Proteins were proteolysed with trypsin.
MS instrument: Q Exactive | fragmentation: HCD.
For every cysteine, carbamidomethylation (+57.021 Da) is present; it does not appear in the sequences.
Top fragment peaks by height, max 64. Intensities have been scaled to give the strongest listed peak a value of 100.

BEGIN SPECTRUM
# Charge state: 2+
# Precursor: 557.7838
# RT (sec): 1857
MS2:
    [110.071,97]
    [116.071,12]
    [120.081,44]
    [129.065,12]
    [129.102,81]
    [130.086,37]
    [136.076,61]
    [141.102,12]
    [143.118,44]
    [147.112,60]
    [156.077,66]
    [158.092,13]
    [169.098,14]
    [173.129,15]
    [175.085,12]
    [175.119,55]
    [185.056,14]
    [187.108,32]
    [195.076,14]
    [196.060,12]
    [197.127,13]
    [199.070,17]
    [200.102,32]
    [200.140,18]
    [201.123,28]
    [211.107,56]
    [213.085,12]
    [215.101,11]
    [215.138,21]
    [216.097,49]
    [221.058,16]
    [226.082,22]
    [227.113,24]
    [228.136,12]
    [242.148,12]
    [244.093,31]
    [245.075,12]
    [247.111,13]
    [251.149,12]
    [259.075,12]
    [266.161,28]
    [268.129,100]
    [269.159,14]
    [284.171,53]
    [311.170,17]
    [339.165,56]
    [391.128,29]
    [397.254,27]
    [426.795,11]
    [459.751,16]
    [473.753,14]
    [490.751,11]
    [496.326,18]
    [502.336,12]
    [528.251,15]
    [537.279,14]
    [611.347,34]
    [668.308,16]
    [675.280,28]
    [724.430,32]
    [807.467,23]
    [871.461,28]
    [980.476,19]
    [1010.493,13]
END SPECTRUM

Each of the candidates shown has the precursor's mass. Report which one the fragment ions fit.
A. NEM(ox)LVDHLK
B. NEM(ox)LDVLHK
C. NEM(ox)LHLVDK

Answer: B (NEM(ox)LDVLHK).

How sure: very high, 99%
What each peak is: y1 +K 147.112; y2 +H 284.171; y3 +L 397.254; y4 +V 496.326; y5 +D 611.347; y6 +L 724.430; y7 +M(ox) 871.461; b2 +NE 244.093; b3 +M(ox) 391.128; y1-H2O 129.102; y1-NH3 130.086; y2-H2O 266.161; y7-CH4SO 807.467; b2-H2O 226.082; a2 216.097; imm H 110.071